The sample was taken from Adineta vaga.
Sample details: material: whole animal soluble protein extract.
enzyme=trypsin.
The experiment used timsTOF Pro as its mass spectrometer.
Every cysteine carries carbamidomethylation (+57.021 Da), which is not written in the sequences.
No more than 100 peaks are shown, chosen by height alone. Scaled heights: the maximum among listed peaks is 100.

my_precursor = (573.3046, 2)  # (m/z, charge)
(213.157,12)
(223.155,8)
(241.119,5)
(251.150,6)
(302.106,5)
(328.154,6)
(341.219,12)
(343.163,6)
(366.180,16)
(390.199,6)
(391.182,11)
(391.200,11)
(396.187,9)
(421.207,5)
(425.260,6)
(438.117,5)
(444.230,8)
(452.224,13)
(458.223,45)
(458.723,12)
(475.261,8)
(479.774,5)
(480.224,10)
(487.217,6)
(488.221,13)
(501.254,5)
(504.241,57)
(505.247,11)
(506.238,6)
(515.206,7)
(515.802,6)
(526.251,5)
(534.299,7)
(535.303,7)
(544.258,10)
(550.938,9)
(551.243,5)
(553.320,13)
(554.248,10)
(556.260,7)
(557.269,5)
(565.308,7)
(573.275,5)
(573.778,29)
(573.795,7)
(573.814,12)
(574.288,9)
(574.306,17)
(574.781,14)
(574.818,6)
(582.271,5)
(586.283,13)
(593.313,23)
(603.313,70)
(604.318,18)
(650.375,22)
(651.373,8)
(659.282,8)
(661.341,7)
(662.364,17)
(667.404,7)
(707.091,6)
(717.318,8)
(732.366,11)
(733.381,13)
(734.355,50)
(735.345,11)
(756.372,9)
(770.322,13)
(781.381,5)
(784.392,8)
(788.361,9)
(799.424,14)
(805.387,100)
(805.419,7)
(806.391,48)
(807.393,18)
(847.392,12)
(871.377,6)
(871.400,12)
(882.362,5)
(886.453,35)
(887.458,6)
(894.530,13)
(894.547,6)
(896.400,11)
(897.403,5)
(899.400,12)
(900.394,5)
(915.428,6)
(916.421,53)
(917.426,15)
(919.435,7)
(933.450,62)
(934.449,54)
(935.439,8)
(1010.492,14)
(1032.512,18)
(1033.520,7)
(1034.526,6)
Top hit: IVQAMVNNEK (0.99)
Precursor error: +3.1 ppm; Share of listed intensity explained: 50%; Bonds covered: 7 of 9; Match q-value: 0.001; Measured neutral mass: 1144.595 Da
Fragment assignments: y3 390.199, y4 504.241, y5 603.313, y6 734.355, y7 805.387, y8 933.450, y9 1032.512, b2 213.157, b3 341.219, y4-NH3 487.217, y5-NH3 586.283, y6-NH3 717.318, y7-NH3 788.361, y8-H2O 915.428, y8-NH3 916.421, y8-H2O(2+) 458.223, y8-H2O(2+) M+1 458.723, y4 M+1 505.247, y5 M+1 604.318, y7 M+1 806.391, y7 M+2 807.393, y8-NH3 M+1 917.426, y8 M+1 934.449, y9 M+1 1033.520, y9 M+2 1034.526